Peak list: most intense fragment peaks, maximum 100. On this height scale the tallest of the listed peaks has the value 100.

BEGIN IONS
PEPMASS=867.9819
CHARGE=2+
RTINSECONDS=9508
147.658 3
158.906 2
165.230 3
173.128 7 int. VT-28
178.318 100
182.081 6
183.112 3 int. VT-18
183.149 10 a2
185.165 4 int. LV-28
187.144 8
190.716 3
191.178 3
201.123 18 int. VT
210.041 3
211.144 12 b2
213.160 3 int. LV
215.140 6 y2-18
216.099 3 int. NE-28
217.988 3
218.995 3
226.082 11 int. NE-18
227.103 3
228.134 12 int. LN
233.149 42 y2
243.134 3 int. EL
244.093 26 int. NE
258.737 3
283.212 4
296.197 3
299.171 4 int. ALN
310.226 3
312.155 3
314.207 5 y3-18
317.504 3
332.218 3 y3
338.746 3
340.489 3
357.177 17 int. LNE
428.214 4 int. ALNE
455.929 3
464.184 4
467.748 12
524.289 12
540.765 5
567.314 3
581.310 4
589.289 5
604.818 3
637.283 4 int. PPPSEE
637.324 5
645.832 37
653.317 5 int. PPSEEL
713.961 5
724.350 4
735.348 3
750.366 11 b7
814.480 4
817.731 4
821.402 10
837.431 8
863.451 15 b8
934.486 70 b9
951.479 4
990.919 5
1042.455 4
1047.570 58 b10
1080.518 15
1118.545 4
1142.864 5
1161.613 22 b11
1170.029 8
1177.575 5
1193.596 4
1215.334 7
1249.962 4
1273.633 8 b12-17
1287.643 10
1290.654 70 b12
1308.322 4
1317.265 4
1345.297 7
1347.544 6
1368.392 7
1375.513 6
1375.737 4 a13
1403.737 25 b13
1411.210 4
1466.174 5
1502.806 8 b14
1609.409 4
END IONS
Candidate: LPPPSEELALNELVTL, probability 0.98
Modifications: none; Formula: C79H131N17O26; Calculated mass: 1733.9451 Da; Precursor error: +2.4 ppm; Share of listed intensity explained: 54%; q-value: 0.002

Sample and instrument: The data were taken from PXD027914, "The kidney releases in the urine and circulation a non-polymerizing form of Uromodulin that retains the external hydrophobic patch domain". The sample analysed here came from Homo sapiens. Recorded for this sample: method: Orbitrap Fusion Lumos, chymotrypsin digest, EThcD. The digestion used chymotrypsin. The fragmentation method was HCD.